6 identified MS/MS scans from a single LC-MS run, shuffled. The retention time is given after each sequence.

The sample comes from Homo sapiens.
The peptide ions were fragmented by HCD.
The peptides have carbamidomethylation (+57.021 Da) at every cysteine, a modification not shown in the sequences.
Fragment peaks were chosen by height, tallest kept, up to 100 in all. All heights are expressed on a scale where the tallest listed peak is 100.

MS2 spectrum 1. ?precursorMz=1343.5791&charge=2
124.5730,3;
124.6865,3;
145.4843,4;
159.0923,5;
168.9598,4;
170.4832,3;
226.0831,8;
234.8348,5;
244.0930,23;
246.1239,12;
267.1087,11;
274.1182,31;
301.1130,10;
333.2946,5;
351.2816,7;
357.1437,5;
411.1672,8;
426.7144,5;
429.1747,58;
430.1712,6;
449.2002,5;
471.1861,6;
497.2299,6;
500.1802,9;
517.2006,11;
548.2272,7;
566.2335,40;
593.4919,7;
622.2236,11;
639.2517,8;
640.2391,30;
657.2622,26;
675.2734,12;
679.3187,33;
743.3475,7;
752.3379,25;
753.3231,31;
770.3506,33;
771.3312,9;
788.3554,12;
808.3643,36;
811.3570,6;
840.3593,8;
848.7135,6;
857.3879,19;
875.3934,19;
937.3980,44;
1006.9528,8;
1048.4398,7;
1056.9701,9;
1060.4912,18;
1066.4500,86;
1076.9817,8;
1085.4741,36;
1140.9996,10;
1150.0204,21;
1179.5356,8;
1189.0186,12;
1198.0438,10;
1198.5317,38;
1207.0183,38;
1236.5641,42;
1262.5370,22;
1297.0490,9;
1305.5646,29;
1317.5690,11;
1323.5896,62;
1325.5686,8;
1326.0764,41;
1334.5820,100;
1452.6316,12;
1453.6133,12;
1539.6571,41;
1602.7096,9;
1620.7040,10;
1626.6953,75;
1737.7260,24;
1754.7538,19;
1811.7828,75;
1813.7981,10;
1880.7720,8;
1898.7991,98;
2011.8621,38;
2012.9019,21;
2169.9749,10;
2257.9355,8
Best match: SWNEGTLSGQSSESGIEEELHHESG (0.99)
Fragment ions: 1334.58 [parent-H2O^2+]; 1898.80 [y18]; 1066.45 [y9]; 1811.78 [y17]; 1626.70 [y15]; 1323.59 [y12]; 429.17 [y4]; 937.40 [y8]; 1236.56 [y11]; 1539.66 [y14]; 566.23 [y5]; 2011.86 [y19]; 1207.02 [y23^2+]; 1198.53 [y23-NH3^2+]; 1085.47 [y21^2+]; 808.36 [y7]; 679.32 [y6]; 770.35 [b7-H2O]; 274.12 [b2]; 1305.56 [y12-H2O]; 657.26 [b6-H2O]; 1737.73 [y16-NH3]; 244.09 [NE internal]; 1262.54 [b23^2+]; 1150.02 [y22^2+]; 1754.75 [y16]; 875.39 [b8]; 857.39 [b8-H2O]; 1452.63 [y13]; 788.36 [b7]; 675.27 [b6]; 1189.02 [b22-H2O^2+]; 246.12 [a2]; 267.11 [HE internal]; 517.20 [b4]; 301.11 [NEG internal]; 1620.70 [b16]; 1198.04 [b22^2+]; 1141.00 [y22-H2O^2+]; 2169.97 [y21]; 1056.97 [y20^2+]; 771.33 [b7-NH3]; 500.18 [b4-NH3]; 1602.71 [b16-H2O]; 1297.05 [b24-H2O^2+]; 411.17 [y4-H2O]; 1076.98 [y21-NH3^2+]; 1880.77 [y18-H2O]; 1179.54 [y10]; 226.08 [NE-H2O internal]; 548.23 [y5-H2O]; 1048.44 [y9-H2O]; 430.17 [WNE internal]; 159.09 [imm(W)]
tR = 41.8 min

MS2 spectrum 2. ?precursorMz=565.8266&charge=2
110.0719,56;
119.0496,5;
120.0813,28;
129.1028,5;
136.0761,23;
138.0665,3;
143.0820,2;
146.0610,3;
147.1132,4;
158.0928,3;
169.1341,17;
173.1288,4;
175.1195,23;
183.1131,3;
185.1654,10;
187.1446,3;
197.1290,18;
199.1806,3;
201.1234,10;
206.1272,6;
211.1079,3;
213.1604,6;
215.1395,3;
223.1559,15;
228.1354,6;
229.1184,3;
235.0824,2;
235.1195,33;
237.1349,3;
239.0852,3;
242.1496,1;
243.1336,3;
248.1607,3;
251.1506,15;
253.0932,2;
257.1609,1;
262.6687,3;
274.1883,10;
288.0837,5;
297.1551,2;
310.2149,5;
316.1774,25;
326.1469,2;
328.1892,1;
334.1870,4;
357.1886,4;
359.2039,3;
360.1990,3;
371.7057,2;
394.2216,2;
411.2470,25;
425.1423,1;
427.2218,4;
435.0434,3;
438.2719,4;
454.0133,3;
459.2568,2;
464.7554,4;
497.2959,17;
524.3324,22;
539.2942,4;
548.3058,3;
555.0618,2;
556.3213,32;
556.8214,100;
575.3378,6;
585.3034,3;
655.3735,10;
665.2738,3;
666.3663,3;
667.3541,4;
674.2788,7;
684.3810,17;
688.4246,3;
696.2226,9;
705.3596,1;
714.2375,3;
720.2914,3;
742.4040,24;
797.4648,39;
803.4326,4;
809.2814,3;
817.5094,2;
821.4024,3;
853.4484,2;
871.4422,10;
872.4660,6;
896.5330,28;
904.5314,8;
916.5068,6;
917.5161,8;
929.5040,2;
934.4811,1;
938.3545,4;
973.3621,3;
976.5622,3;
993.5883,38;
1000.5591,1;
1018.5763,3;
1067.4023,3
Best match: HPVIQPVGQR (0.99)
Fragment ions: 556.82 [parent-H2O^2+]; 110.07 [imm(H)]; 797.46 [y7]; 993.59 [y9]; 235.12 [b2]; 556.32 [y5]; 896.53 [y8]; 316.18 [b3-H2O]; 175.12 [y1]; 197.13 [PV internal]; 169.13 [PV-CO internal]; 497.30 [y9^2+]; 684.38 [y6]; 185.17 [VI-CO internal]; 213.16 [VI internal]; 310.21 [PVI internal]; 334.19 [b3]; 667.35 [y6-NH3]; 438.27 [PVIQ internal]; 539.29 [y5-NH3]; 158.09 [y1-NH3]; 360.20 [y3]; 976.56 [y9-NH3]; 242.15 [IQ internal]
tR = 42.0 min

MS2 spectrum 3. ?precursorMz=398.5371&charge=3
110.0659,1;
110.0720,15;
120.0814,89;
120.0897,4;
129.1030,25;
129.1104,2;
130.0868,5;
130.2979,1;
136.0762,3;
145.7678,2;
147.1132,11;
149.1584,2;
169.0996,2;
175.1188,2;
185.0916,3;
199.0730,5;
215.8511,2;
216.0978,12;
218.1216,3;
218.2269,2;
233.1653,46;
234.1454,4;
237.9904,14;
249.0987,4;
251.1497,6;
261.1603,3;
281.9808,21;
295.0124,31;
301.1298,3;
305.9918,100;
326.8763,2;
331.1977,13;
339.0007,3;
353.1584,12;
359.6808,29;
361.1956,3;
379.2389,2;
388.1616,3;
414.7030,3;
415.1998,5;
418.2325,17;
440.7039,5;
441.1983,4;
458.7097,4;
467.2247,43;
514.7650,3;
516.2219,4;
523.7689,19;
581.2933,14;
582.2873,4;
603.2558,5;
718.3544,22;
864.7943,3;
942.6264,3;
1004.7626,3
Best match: FISQHYSPSK (0.99)
Fragment ions: 120.08 [imm(F)]; 233.17 [a2]; 467.22 [y8^2+]; 359.68 [y6^2+]; 129.10 [y1-H2O]; 718.35 [y6]; 523.77 [y9^2+]; 418.23 [y4]; 110.07 [imm(H)]; 581.29 [y5]; 331.20 [y3]; 353.16 [SQH internal]; 216.10 [SQ internal]; 147.11 [y1]; 415.20 [y7-NH3^2+]; 130.09 [y1-NH3]; 234.15 [y2]; 458.71 [y8-NH3^2+]; 516.22 [SQHY internal]; 414.70 [y7-H2O^2+]; 136.08 [imm(Y)]; 388.16 [HYS internal]; 514.77 [y9-H2O^2+]; 301.13 [HY internal]; 261.16 [b2]; 185.09 [SP internal]
tR = 28.3 min

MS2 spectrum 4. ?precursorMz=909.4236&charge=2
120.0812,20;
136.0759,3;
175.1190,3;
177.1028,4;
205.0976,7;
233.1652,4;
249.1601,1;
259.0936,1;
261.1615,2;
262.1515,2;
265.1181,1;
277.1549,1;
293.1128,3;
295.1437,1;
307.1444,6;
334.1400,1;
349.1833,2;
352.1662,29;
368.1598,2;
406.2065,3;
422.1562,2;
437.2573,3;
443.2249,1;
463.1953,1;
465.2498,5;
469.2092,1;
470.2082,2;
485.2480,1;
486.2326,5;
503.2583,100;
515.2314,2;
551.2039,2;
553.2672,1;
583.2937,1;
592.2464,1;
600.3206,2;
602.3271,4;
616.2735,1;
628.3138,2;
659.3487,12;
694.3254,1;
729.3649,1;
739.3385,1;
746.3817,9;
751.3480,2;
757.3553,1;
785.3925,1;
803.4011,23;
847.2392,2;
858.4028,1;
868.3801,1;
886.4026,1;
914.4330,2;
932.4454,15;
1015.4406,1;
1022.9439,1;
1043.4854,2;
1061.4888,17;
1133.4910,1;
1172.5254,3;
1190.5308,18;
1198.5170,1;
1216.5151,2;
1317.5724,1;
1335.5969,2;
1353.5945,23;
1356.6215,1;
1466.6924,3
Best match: GFFIYEEEGSGVPGSSR (0.99)
Fragment ions: 503.26 [y5]; 352.17 [b3]; 1353.59 [y13]; 803.40 [y9]; 120.08 [imm(F)]; 1190.53 [y12]; 1061.49 [y11]; 932.45 [y10]; 659.35 [y7]; 746.38 [y8]; 205.10 [b2]; 486.23 [y5-NH3]; 465.25 [b4]; 233.17 [FI-CO internal]; 602.33 [y6]; 177.10 [a2]; 406.21 [y4]; 437.26 [a4]; 293.11 [YE internal]; 1172.53 [y12-H2O]; 136.08 [imm(Y)]; 175.12 [y1]; 422.16 [YEE internal]; 262.15 [y2]; 600.32 [a5]; 261.16 [FI internal]; 1043.49 [y11-H2O]; 628.31 [b5]; 914.43 [y10-H2O]; 1216.52 [b11]; 349.18 [y3]; 277.15 [IY internal]; 729.36 [a6]; 485.25 [y5-H2O]; 757.36 [b6]; 249.16 [IY-CO internal]; 1015.44 [b8]; 259.09 [EE internal]; 886.40 [b7]; 295.14 [FF internal]; 553.27 [FIYE internal]; 858.40 [a7]; 785.39 [y9-H2O]; 265.12 [YE-CO internal]; 1198.52 [b11-H2O]
tR = 45.8 min

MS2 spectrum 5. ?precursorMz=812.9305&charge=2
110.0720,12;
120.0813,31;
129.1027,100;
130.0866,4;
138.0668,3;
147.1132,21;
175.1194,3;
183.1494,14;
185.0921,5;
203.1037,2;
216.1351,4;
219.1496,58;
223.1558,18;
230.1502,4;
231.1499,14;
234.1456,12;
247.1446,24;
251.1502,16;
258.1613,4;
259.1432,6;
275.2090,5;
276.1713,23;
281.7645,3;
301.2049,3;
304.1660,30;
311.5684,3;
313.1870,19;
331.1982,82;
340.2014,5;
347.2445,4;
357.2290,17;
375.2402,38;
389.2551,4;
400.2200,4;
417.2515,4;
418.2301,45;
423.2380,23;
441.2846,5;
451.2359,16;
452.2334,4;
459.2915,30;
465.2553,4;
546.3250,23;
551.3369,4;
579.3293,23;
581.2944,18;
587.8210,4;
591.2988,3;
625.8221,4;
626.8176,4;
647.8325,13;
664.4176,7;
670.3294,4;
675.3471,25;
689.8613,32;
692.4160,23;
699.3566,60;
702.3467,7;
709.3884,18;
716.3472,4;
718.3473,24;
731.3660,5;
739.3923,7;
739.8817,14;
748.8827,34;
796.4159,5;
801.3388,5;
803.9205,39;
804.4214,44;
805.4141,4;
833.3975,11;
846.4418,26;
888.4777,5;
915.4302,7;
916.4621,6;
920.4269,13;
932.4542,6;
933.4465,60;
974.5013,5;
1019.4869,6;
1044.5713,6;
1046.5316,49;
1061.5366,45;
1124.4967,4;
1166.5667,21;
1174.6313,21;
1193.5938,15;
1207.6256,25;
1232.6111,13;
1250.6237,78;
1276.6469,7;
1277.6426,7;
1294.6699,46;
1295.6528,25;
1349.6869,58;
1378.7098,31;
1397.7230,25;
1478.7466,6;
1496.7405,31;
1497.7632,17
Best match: KFVGFISQHYSPSK (0.99)
Fragment ions: 129.10 [y1-H2O]; 331.20 [y3]; 1250.62 [y11]; 933.45 [y8]; 1349.69 [y12]; 219.15 [FV-CO internal]; 1046.53 [y9]; 1294.67 [b11]; 418.23 [y4]; 804.42 [parent-NH3^2+]; 803.92 [parent-H2O^2+]; 375.24 [b3]; 748.88 [y13^2+]; 120.08 [imm(F)]; 1496.74 [y13]; 304.17 [FVG internal]; 1207.63 [b10]; 675.35 [y12^2+]; 718.35 [y6]; 247.14 [FV internal]; 276.17 [b2]; 692.42 [b6]; 579.33 [b5]; 147.11 [y1]; 313.19 [y3-H2O]; 581.29 [y5]; 357.23 [b3-H2O]; 451.24 [FVGF internal]; 1193.59 [y10]; 739.88 [b13^2+]; 1232.61 [y11-H2O]; 647.83 [b11^2+]; 110.07 [imm(H)]; 234.15 [y2]; 664.42 [a6]; 1277.64 [b11-NH3]; 915.43 [y8-H2O]; 1276.65 [b11-H2O]; 259.14 [b2-NH3]; 1478.75 [b13]; 1044.57 [b9]; 185.09 [SP internal]; 731.37 [b13-NH3^2+]; 347.24 [a3]; 258.16 [b2-H2O]; 216.14 [y2-H2O]; 417.25 [VGFI internal]; 400.22 [y4-H2O]; 130.09 [y1-NH3]; 551.34 [a5]
tR = 37.0 min

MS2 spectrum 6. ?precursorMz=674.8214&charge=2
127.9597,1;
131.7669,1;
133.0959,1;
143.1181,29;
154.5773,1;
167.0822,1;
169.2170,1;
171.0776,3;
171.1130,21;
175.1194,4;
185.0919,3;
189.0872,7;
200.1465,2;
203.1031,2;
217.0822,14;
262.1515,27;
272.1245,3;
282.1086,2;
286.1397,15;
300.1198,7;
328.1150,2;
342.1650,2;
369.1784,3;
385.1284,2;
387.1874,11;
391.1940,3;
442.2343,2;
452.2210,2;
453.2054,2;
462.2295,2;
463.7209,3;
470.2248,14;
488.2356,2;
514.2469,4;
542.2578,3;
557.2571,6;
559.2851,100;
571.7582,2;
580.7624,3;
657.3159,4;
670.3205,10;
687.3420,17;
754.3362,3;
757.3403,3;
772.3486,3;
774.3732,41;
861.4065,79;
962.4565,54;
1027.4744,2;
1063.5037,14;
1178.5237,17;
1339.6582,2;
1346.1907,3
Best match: GLDTTSSQPAESR (0.99)
Fragment ions: 559.29 [y5]; 861.41 [y8]; 962.46 [y9]; 774.37 [y7]; 143.12 [a2]; 262.15 [y2]; 171.11 [b2]; 1178.52 [y11]; 687.34 [y6]; 286.14 [b3]; 1063.50 [y10]; 217.08 [DT internal]; 470.22 [b5-H2O]; 387.19 [b4]; 670.32 [y6-NH3]; 189.09 [TS internal]; 557.26 [b6-H2O]; 175.12 [y1]; 185.09 [TT-H2O internal]; 772.35 [b8-H2O]; 369.18 [b4-H2O]; 580.76 [y11-H2O^2+]; 171.08 [TS-H2O internal]; 542.26 [y5-NH3]; 391.19 [y3]; 488.24 [b5]; 203.10 [TT internal]; 462.23 [y4]
tR = 31.6 min